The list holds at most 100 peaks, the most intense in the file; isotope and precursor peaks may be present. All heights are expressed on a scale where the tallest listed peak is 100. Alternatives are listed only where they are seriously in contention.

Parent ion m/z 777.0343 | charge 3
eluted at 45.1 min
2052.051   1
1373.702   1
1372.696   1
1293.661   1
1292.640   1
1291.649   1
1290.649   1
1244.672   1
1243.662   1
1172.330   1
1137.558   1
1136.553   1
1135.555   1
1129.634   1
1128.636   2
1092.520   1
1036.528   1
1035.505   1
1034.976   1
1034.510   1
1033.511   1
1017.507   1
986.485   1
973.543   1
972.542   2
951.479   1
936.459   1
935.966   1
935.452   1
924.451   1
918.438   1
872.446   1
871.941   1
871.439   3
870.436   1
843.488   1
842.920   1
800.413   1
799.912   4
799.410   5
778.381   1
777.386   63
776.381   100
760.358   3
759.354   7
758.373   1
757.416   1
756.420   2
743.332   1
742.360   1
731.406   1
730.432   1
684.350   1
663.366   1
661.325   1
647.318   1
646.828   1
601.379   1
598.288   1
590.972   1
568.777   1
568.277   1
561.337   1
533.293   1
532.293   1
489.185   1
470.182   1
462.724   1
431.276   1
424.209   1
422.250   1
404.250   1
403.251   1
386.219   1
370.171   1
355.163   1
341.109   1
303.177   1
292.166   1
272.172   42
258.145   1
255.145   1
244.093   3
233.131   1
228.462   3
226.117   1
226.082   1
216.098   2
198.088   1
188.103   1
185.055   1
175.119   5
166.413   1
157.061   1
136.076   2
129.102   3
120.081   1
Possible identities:
1) NENTEGSPQEDGVELEGLKQR - high
PTMs: none
Chemical formula: C94H153N29O40
Mass error: -0.8 ppm
Backbone bonds with an ion: 16 of 20
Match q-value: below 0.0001
Species: Homo sapiens
Neutral mass: 2328.081 Da
Order not fixed by the main ion series: N1-E2, P8-Q9, G12-V13, G17-L18
What each peak is: 799.41 (y14(2+)), 175.12 (y1), 799.91 (y14(2+) 13C), 871.44 (y16(2+)), 244.09 (b2), 216.10 (a2), 1128.64 (y10), 972.54 (y8), 1034.51 (y19-18(2+)), 936.46 (y17(2+) 13C), 871.94 (y16(2+) 13C), 226.08 (b2-18), 1372.70 (y12), 730.43 (y6), 601.38 (y5), 872.45 (y16(2+) 13C2), 986.49 (y18(2+)), 935.97 (y17(2+)), 1129.63 (y10 13C), 370.17 (internal-GSPQ), 800.41 (y14(2+) 13C2), 431.28 (y3), 973.54 (y8 13C), 1034.98 (y19-17(2+)), 303.18 (y2), 1373.70 (y12 13C), 842.92 (y15(2+)), 1243.66 (y11), 1244.67 (y11 13C), 355.16 (internal-PQE), 341.11 (b3-17), 422.25 (y7(2+))

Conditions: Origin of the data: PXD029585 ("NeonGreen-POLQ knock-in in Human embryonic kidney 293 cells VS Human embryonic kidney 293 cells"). Source organism: Homo sapiens. Nuclear extracts (5 mg) immunoprecipitated with mNeonGreen-Trap magnetic agarose beads, on-bead trypsin/LysC digestion, C18 StageTip desalting; label-free nanoLC-MS/MS on Orbitrap Exploris 480. Sample details: strain: HEK-293T; material: nuclear extract; extract: mNeonGreen-Trap immunoprecipitation. Digestion protease: trypsin. Note that the data were acquired on Orbitrap Exploris 480 with HCD fragmentation.